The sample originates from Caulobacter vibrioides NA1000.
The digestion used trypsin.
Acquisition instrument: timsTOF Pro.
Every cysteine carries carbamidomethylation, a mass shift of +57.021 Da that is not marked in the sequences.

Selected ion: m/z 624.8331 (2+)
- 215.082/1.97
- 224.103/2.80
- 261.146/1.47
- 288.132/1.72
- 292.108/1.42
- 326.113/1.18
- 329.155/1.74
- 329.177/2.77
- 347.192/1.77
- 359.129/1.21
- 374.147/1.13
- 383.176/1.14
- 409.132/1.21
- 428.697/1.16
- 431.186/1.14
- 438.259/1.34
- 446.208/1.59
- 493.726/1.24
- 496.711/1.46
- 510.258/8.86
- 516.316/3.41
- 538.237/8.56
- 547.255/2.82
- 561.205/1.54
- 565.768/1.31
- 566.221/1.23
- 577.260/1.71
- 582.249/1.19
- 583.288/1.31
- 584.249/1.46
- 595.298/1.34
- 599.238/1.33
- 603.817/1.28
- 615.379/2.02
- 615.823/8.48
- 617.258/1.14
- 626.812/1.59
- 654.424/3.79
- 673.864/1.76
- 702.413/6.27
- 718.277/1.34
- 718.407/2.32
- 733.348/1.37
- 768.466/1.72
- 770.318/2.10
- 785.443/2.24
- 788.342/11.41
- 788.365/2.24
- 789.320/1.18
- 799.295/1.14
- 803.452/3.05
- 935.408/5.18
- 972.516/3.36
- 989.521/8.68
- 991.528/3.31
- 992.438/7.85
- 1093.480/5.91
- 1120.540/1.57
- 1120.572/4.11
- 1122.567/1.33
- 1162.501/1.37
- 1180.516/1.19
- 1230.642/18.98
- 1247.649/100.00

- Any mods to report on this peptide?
  No.

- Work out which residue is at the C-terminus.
  R (arginine).

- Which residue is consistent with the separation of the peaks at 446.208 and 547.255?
  The spacing of 101.047 matches threonine (T), whose residue mass is 101.048.

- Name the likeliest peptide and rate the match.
  - KMGETSVLLDR (99%)

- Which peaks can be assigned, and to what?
  989.521 [y9] | 615.823 [p-H2O(2+)] | 702.413 [y6] | 1120.572 [y10] | 516.316 [y4] | 972.516 [y9-NH3] | 803.452 [y7] | 547.255 [b5] | 785.443 [y7-H2O] | 615.379 [y5] | 446.208 [b4] | 733.348 [b7] | 617.258 [b6-NH3]

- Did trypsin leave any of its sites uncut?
  1 missed, following K1.